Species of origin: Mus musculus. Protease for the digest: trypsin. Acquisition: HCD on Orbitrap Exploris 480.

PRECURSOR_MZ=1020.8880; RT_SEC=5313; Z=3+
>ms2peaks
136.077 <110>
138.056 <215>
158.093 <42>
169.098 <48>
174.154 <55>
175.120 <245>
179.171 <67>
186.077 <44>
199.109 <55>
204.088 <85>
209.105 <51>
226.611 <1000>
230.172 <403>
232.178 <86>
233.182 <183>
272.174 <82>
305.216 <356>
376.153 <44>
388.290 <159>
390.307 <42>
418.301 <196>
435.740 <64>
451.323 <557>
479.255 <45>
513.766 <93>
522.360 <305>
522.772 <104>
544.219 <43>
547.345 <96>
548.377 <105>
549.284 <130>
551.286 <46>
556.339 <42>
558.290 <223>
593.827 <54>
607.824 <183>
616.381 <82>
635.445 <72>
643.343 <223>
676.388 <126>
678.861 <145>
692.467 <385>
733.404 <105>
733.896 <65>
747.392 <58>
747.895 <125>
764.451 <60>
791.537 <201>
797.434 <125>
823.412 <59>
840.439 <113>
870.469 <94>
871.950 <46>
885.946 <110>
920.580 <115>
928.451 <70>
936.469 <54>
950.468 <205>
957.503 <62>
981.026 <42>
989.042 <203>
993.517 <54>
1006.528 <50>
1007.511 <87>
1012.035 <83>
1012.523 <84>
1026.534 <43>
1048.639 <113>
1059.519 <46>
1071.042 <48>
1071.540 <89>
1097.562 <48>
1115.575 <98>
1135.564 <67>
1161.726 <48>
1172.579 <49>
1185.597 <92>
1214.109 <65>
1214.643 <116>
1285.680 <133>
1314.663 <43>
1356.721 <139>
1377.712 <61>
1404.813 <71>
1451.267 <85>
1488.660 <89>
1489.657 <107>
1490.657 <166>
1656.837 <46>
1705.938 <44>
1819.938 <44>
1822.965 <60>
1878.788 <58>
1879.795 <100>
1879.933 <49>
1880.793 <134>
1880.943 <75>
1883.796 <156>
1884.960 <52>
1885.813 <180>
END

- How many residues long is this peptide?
  Residue count: 23.

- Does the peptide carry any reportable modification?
  Yes, list a TMTpro tag on the N-terminus and a TMTpro tag on K23.

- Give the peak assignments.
  136.077 = imm(Y) | 209.105 = AH internal | 305.216 = tag ion | 390.307 = a1 | 418.301 = b1 | 435.740 = b5++ | 451.323 = y1 | 479.255 = b6++ | 513.766 = b7-H2O++ | 522.360 = y2 | 522.772 = b7++ | 544.219 = HYNE internal | 547.345 = b2 | 549.284 = b8-H2O++ | 558.290 = b8++ | 607.824 = b9++ | 635.445 = y3 | 643.343 = b10++ | 676.388 = b3 | 678.861 = b11++ | 692.467 = y4 | 733.404 = b4 | 747.392 = b12++ | 791.537 = y5 | 870.469 = b5 | 885.946 = b14++ | 920.580 = y6 | 950.468 = b15++ | 957.503 = b6 | 1026.534 = b7-H2O | 1048.639 = y7 | 1071.042 = b17++ | 1071.540 = b17++ M+1 | 1097.562 = b8-H2O | 1115.575 = b8 | 1135.564 = b18++ | 1161.726 = y8 | 1214.643 = b9 | 1285.680 = b10 | 1356.721 = b11 | 1404.813 = y10 | 1656.837 = b13

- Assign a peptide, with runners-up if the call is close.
  1. (+304.21)-LEEGHSSAVAAHYNELQEVGLAK(+304.21) [0.99]

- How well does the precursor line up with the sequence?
  The expected m/z is 1020.8797, making the error +8.1 ppm.

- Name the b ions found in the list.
  b1, b2, b3, b4, b5, b6, b7, b8, b9, b10, b11, b12, b13, b14, b15, b17 and b18.

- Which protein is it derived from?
  mRNA cap guanine-N(7) methyltransferase (Rnmt, Q9D0L8), residues 130 to 152.

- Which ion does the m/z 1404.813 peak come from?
  m/z 1404.813 is labelled y10, which refers to the last 10 residues (NELQEVGLAK), charge 1+.